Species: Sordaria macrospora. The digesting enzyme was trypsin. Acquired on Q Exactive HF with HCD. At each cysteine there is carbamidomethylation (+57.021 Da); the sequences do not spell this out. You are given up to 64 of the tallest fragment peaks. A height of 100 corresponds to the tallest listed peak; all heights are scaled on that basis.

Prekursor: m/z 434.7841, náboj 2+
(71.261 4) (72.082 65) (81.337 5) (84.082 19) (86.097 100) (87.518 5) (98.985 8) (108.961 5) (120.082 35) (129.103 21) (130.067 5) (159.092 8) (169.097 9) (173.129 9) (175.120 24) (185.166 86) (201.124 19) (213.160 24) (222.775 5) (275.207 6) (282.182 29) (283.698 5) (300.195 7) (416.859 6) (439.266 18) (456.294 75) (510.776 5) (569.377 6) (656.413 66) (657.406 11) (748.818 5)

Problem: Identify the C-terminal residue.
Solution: R, arginine.

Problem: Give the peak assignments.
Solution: {"immonium V": 72.082, "immonium L/I": 86.097, "int. PA": 169.097, "int. LS-28": 173.129, "y1": 175.120, "a2": 185.166, "int. LS": 201.124, "b2": 213.160, "b3-18": 282.182, "b3": 300.195, "y4-17": 439.266, "y4": 456.294, "y5": 569.377, "y6": 656.413}

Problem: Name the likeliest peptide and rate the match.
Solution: VLSIPALR, near certain, 98%